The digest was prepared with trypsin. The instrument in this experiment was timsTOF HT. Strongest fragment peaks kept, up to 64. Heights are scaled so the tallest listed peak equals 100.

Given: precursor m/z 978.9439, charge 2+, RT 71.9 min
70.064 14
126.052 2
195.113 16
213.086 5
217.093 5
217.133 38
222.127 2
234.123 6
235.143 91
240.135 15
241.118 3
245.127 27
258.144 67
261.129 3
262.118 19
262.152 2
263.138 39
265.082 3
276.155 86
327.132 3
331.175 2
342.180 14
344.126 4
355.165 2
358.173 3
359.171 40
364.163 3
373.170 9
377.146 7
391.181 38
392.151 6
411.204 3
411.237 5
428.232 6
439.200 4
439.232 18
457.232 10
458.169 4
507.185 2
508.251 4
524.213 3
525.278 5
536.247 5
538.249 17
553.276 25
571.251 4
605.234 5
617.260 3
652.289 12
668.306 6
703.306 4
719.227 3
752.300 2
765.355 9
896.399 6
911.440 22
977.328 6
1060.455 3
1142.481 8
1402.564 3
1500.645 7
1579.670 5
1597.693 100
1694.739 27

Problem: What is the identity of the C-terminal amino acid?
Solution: Lysine (K)

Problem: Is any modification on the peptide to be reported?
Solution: Negative.

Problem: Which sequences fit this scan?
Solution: YVPPPFNPDMFNFDEK, 0.99

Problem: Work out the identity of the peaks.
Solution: 276.155: y2, 391.181: y3, 538.249: y4, 652.289: y5, 1142.481: y9, 1500.645: y12, 1597.693: y13, 1694.739: y14, 263.138: b2, 258.144: y2-H2O, 373.170: y3-H2O, 1579.670: y13-H2O, 245.127: b2-H2O, 342.180: b3-H2O, 439.232: b4-H2O, 235.143: a2, 195.113: PP internal, 213.086: PD internal, 234.123: FN-CO internal, 262.118: FN internal, 327.132: NPD internal, 344.126: PDM internal, 359.171: PFN internal, 377.146: NFD internal, 458.169: NPDM internal, 524.213: FNFD internal, 553.276: PPPFN internal, 571.251: PFNPD internal, 605.234: PDMFN internal, 668.306: PPFNPD internal, 752.300: PDMFNF internal, 70.064: immonium P

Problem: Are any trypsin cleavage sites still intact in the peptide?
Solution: No missed sites.

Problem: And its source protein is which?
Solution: Albumin (LOC106041911, A0A8B9EC57, Anser cygnoides), residues 525 to 540.

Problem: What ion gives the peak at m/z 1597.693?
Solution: mz=1597.693; ion=y13; description=the last 13 residues (PPFNPDMFNFDEK), charge 1+